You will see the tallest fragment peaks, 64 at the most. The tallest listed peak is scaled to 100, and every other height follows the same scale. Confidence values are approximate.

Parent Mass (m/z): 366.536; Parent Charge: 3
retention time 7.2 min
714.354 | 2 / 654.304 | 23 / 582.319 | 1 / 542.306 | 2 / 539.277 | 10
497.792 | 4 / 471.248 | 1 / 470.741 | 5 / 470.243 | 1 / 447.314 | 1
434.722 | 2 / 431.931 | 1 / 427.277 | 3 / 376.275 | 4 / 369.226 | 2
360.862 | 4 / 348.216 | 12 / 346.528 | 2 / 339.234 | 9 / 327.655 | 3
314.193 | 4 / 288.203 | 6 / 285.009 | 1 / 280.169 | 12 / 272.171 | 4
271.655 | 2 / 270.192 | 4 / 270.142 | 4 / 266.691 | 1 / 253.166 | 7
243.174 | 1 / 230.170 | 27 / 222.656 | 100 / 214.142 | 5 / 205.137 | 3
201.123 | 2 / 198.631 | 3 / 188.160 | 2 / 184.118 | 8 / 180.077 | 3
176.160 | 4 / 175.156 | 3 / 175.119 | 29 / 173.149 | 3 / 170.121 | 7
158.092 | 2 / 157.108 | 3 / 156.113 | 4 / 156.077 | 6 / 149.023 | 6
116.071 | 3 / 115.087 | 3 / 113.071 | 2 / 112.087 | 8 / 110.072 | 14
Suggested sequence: (+229.16)-HGDDLRR (confidence 80%); or another sequence or form (confidence 20%)
Observed mass: 1096.586 Da
Fragment ions: Imm-H (110.072), Imm-R-17 (112.087), y1-18 (157.108), y1-17 (158.092), y1 (175.119), b1(2+) (184.118), y3-17(2+) (214.142), y3(2+) (222.656), tag ion (230.170), b3(2+) (270.142), int. LR (270.192), y4-17(2+) (271.655), y4(2+) (280.169), y2-17 (314.193), b4(2+) (327.655), a1 (339.234), p-17(3+) (360.862), y3-17 (427.277), b3 (539.277), y4-17 (542.306), b4 (654.304), y6-17 (714.354)

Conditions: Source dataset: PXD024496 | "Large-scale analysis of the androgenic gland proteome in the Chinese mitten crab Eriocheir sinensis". Species of origin: Eriocheir sinensis. The sample: material: androgenic gland. The proteins had been digested by trypsin. MS2 spectra: HCD, acquired on Q Exactive HF.